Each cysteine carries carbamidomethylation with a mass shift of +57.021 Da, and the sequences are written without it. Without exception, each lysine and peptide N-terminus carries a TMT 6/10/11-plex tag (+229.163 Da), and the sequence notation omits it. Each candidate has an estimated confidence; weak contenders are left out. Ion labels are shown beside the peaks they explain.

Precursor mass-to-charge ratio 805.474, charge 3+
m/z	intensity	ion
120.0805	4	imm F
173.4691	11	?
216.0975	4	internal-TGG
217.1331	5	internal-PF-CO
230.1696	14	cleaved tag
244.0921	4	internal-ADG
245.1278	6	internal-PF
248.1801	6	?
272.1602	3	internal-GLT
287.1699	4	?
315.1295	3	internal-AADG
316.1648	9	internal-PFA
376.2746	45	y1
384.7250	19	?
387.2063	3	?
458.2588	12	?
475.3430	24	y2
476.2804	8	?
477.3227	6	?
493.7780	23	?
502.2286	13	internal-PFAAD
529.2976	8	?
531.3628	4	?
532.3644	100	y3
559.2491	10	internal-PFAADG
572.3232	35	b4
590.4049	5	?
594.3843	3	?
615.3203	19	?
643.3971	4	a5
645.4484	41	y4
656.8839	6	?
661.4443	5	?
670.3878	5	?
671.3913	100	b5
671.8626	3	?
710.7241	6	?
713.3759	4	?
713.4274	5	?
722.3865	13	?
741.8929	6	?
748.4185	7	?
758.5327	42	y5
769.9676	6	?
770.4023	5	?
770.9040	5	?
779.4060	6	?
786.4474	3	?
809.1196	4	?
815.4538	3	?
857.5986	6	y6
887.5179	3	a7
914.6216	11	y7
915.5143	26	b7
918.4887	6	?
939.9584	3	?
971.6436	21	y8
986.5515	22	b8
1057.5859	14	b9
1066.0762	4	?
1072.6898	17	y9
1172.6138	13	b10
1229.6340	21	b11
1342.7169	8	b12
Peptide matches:
  GGLDVPFAADGLTGGVLLGVK (prob. 0.99)
PTMs: only the fixed ones
Elemental formula: C105[13C]8H186N24[15N]2O31
Monoisotopic mass: 2413.3986 Da
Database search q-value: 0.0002
Source protein: Coatomer subunit beta' (CTHT_0037490, G0S7Y9)
Species: Chaetomium thermophilum
Neutral mass: 2413.400 Da

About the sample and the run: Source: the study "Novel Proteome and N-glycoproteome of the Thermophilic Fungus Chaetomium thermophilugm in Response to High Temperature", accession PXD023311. This one is from Thermochaetoides thermophila. Recorded for this sample: strain: CGMCC 3.17990; material: mycelium; medium: CCM medium; time: 3 days growth; temperature: 30, 50 and 55 °C mixed in one TMT set; fraction: 15. Protein cleavage by trypsin. Fragmentation by HCD; spectra measured on Q Exactive Plus.